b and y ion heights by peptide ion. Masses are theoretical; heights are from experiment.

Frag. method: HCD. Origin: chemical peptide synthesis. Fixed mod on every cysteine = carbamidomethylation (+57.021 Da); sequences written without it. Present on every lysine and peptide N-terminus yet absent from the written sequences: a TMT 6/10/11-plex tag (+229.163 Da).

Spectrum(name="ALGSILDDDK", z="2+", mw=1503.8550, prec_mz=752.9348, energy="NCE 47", ms2=[(301.207, 100, "b1"), (376.276, 63, "y1"), (414.291, 29, "b2"), (471.313, 36, "b3"), (474.266, 2, "y6^2"), (491.303, 24, "y2"), (558.345, 55, "b4"), (606.330, 14, "y3"), (671.429, 11, "b5"), (721.357, 9, "y4"), (784.513, 3, "b6"), (834.441, 6, "y5"), (899.540, 5, "b7"), (947.525, 1, "y6"), (1014.567, 3, "b8"), (1034.557, 1, "y7"), (1091.578, 2, "y8"), (1129.594, 2, "b9"), (1204.662, 1, "y9")])

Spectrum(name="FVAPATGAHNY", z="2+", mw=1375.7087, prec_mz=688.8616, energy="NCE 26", ms2=[(296.124, 5, "y2"), (377.239, 7, "b1"), (433.183, 29, "y3"), (476.307, 11, "b2"), (504.220, 4, "y4"), (541.303, 81, "b9^2"), (547.344, 23, "b3"), (561.242, 6, "y5"), (598.325, 100, "b10^2"), (662.289, 6, "y6"), (715.434, 12, "b5"), (816.482, 11, "b6"), (830.379, 11, "y8"), (873.503, 16, "b7"), (901.416, 5, "y9"), (944.540, 83, "b8"), (1000.485, 4, "y10"), (1081.599, 7, "b9")])

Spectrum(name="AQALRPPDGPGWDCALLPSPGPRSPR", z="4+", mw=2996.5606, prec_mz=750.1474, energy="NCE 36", ms2=[(175.119, 12, "y1"), (272.172, 7, "y2"), (301.207, 10, "b1"), (306.682, 2, "y5^2"), (359.204, 5, "y3"), (383.720, 13, "y7^2"), (385.248, 29, "b5^2"), (427.236, 1, "y8^2"), (429.266, 9, "b2"), (475.762, 32, "y9^2"), (500.303, 16, "b3"), (532.304, 9, "y10^2"), (539.814, 100, "b8^2"), (568.325, 13, "b9^2"), (588.846, 4, "y11^2"), (613.387, 12, "b4"), (616.851, 2, "b10^2"), (621.649, 1, "y17^3"), (624.365, 5, "y12^2"), (640.656, 1, "y18^3"), (645.362, 24, "b11^2"), (669.379, 2, "y6"), (704.380, 37, "y13^2"), (738.401, 13, "b12^2"), (743.701, 13, "y21^3"), (761.893, 7, "y14^2"), (766.432, 9, "y7"), (769.488, 8, "b5"), (795.915, 50, "b13^2"), (833.429, 2, "y23^3"), (853.464, 5, "y8"), (854.933, 2, "y15^2"), (857.108, 2, "y24^3"), (875.930, 21, "b14^2"), (880.462, 2, "b23^3"), (883.444, 6, "y16^2"), (899.794, 3, "y25^3"), (911.449, 52, "b15^2"), (931.970, 6, "y17^2"), (941.824, 4, "b25^3"), (950.517, 45, "y9"), (960.481, 64, "y18^2"), (967.991, 34, "b16^2"), (1017.994, 3, "y19^2"), (1024.533, 12, "b17^2"), (1063.601, 5, "y10"), (1066.521, 4, "y20^2"), (1078.621, 7, "b8"), (1115.047, 9, "y21^2"), (1407.753, 1, "y13")])

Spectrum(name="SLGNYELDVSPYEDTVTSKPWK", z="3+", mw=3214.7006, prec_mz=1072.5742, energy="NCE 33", ms2=[(317.202, 15, "b1"), (376.276, 34, "y1"), (430.286, 19, "b2"), (487.308, 9, "b3"), (508.836, 11, "y4^2"), (552.352, 21, "y5^2"), (562.355, 8, "y2"), (601.351, 25, "b4"), (602.876, 21, "y6^2"), (652.411, 6, "y7^2"), (659.408, 100, "y3"), (702.934, 62, "y8^2"), (760.448, 15, "y9^2"), (764.414, 23, "b5"), (824.969, 6, "y10^2"), (893.457, 45, "b6"), (955.027, 36, "y12^2"), (998.543, 30, "y13^2"), (1006.541, 9, "b7"), (1016.666, 13, "y4"), (1048.077, 17, "y14^2"), (1103.698, 17, "y5"), (1121.568, 64, "b8"), (1162.133, 6, "y16^2"), (1204.745, 34, "y6"), (1220.636, 38, "b9"), (1279.157, 11, "b19^2"), (1307.668, 47, "b10"), (1404.861, 8, "y8"), (1420.723, 8, "b21^2")])

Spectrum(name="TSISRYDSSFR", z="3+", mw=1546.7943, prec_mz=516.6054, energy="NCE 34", ms2=[(175.119, 92, "y1"), (322.187, 7, "y2"), (331.218, 14, "b1"), (387.737, 20, "b5^2"), (409.219, 10, "y3"), (418.250, 59, "b2"), (469.269, 3, "b6^2"), (496.251, 100, "y4"), (509.241, 4, "y8^2"), (526.782, 62, "b7^2"), (531.334, 38, "b3"), (565.783, 3, "y9^2"), (570.298, 15, "b8^2"), (609.299, 11, "y10^2"), (611.278, 36, "y5"), (613.814, 28, "b9^2"), (618.366, 16, "b4"), (687.349, 23, "b10^2"), (774.342, 42, "y6")])

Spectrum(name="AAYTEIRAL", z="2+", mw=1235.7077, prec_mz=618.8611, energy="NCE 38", ms2=[(132.102, 11, "y1"), (203.139, 17, "y2"), (301.207, 48, "b1"), (359.240, 26, "y3"), (372.244, 36, "b2"), (472.324, 100, "y4"), (517.795, 52, "b7^2"), (535.308, 26, "b3"), (553.314, 6, "b8^2"), (601.367, 4, "y5"), (636.355, 25, "b4"), (702.414, 7, "y6"), (765.398, 71, "b5"), (865.478, 8, "y7"), (878.482, 10, "b6"), (936.515, 16, "y8")])

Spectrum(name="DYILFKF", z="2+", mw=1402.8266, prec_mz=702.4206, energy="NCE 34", ms2=[(345.197, 100, "b1"), (508.260, 82, "b2"), (523.344, 53, "y2"), (619.881, 54, "b6^2"), (621.345, 79, "b3"), (670.413, 54, "y3"), (734.429, 78, "b4"), (783.497, 59, "y4"), (881.497, 44, "b5"), (896.581, 31, "y5"), (1059.644, 49, "y6")])